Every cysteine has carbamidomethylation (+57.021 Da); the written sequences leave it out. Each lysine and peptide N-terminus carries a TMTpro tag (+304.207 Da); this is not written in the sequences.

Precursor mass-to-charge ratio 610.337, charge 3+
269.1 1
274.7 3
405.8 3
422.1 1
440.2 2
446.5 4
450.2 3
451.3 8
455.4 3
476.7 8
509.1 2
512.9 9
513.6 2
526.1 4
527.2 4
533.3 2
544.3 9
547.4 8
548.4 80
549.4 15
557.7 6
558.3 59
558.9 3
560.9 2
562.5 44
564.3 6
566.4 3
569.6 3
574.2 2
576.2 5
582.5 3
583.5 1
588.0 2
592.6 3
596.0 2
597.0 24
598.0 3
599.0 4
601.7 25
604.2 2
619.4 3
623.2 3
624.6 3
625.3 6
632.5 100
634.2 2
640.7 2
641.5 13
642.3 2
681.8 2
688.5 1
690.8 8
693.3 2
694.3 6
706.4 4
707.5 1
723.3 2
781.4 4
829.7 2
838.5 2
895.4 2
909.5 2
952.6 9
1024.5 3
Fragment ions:
- y1, 451.3
- y2, 548.4
- y2++, 274.7
- y3, 619.4
- y4, 706.4
- b6, 909.5
- b6++, 455.4
- b7, 1024.5
- b7++, 512.9
- b8++, 562.5
- b10++, 641.5
- b9-H2O++, 597.0
- b10-H2O++, 632.5
- y2 iso1, 549.4
- y4 iso1, 707.5
Possible sequences:
  SMEASVDVSAPK: near certain
Monoisotopic mass: 1827.9897 Da | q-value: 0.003 | Organism: Homo sapiens | Precursor neutral mass: 1827.989 Da

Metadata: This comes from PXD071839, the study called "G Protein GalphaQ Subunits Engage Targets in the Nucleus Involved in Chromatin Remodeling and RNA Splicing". Material from Homo sapiens was analysed. The sample: strain: HEK293A; material: cells; extract: streptavidin pulldown of biotinylated proteins; multiplexed conditions: Galphaq(Q209L)-TurboID, Galphaq(wild type)-TurboID, TurboID-CaaX control. The enzyme used for digestion was trypsin. Instrument: Orbitrap Fusion, CID. The fragment scans are low resolution (about ±0.5 m/z).